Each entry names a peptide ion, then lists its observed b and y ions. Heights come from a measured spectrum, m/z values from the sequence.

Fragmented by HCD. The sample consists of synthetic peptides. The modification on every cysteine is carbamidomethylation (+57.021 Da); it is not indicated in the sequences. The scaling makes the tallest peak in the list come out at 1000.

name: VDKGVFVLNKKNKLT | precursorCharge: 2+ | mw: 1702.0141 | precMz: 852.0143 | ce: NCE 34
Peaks
215.103 = 98 (b(2)+);
343.198 = 356 (b(3)+);
361.245 = 176 (y(3)+);
400.219 = 1000 (b(4)+);
475.287 = 136 (y(4)+);
499.287 = 562 (b(5)+);
603.382 = 255 (y(5)+);
646.356 = 332 (b(6)+);
671.896 = 76 (b(12)++);
731.477 = 275 (y(6)+);
735.943 = 263 (b(13)++);
744.967 = 239 (y(13)++);
792.485 = 506 (b(14)++);
845.520 = 225 (y(7)+);
858.508 = 98 (b(8)+);
958.604 = 331 (y(8)+);
1057.673 = 276 (y(9)+);
1100.646 = 85 (b(10)+);
1204.741 = 564 (y(10)+);
1228.741 = 88 (b(11)+);
1303.810 = 101 (y(11)+);
1342.784 = 102 (b(12)+);
1360.831 = 259 (y(12)+)

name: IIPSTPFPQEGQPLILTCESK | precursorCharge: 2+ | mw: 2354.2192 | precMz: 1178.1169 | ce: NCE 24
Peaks
147.113 = 3 (y(1)+);
227.175 = 29 (b(2)+);
234.145 = 17 (y(2)+);
324.228 = 8 (b(3)+);
363.187 = 9 (y(3)+);
411.260 = 4 (b(4)+);
512.308 = 33 (b(5)+);
523.218 = 36 (y(4)+);
609.361 = 4 (b(6)+);
624.266 = 66 (y(5)+);
737.350 = 99 (y(6)+);
756.429 = 35 (b(7)+);
800.406 = 72 (y(14)++);
850.434 = 25 (y(7)+);
853.482 = 1 (b(8)+);
873.940 = 7 (y(15)++);
922.467 = 185 (y(16)++);
963.518 = 3 (y(8)+);
972.990 = 61 (y(17)++);
981.540 = 5 (b(9)+);
1016.506 = 3 (y(18)++);
1060.571 = 94 (y(9)+);
1065.033 = 1000 (y(19)++);
1110.583 = 10 (b(10)+);
1121.575 = 17 (y(20)++);
1167.604 = 4 (b(11)+);
1188.629 = 8 (y(10)+);
1245.651 = 32 (y(11)+);
1295.663 = 20 (b(12)+);
1374.693 = 14 (y(12)+);
1392.716 = 12 (b(13)+);
1502.752 = 5 (y(13)+);
1505.800 = 12 (b(14)+);
1599.805 = 91 (y(14)+);
1618.884 = 15 (b(15)+);
1731.968 = 5 (b(16)+);
1746.873 = 6 (y(15)+);
1833.016 = 2 (b(17)+);
1843.926 = 72 (y(16)+);
1944.974 = 4 (y(17)+)

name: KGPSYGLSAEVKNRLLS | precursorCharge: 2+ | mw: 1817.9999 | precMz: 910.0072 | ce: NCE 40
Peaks
106.050 = 24 (y(1)+);
186.124 = 108 (b(2)+);
283.176 = 39 (b(3)+);
370.208 = 60 (b(4)+);
488.319 = 189 (y(4)+);
533.272 = 44 (b(5)+);
558.822 = 40 (y(10)++);
602.362 = 271 (y(5)+);
730.457 = 308 (y(6)+);
817.449 = 47 (y(15)++);
829.525 = 459 (y(7)+);
958.568 = 305 (y(8)+);
1029.605 = 477 (y(9)+);
1116.637 = 1000 (y(10)+);
1229.721 = 256 (y(11)+);
1286.743 = 805 (y(12)+);
1449.806 = 115 (y(13)+)

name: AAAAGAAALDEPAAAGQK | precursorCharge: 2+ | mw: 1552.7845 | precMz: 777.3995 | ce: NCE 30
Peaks
143.081 = 276 (b(2)+);
147.113 = 88 (y(1)+);
214.119 = 748 (b(3)+);
275.171 = 34 (y(2)+);
285.156 = 316 (b(4)+);
332.193 = 315 (y(3)+);
342.177 = 897 (b(5)+);
403.230 = 327 (y(4)+);
413.214 = 1000 (b(6)+);
474.267 = 206 (y(5)+);
484.251 = 689 (b(7)+);
545.304 = 40 (y(6)+);
555.289 = 318 (b(8)+);
642.357 = 767 (y(7)+);
668.373 = 73 (b(9)+);
771.400 = 408 (y(8)+);
783.400 = 31 (b(10)+);
886.427 = 785 (y(9)+);
912.442 = 43 (b(11)+);
999.511 = 750 (y(10)+);
1070.548 = 801 (y(11)+);
1141.585 = 541 (y(12)+);
1212.622 = 163 (y(13)+);
1269.643 = 367 (y(14)+);
1340.680 = 61 (y(15)+)

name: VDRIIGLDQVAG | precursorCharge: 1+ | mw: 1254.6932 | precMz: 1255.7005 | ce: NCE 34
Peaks
215.103 = 28 (b(2)+);
371.204 = 175 (b(3)+);
484.288 = 52 (b(4)+);
597.372 = 36 (b(5)+);
654.393 = 32 (b(6)+);
767.477 = 44 (b(7)+);
882.504 = 1000 (b(8)+);
1010.563 = 42 (b(9)+);
1041.605 = 389 (y(10)+)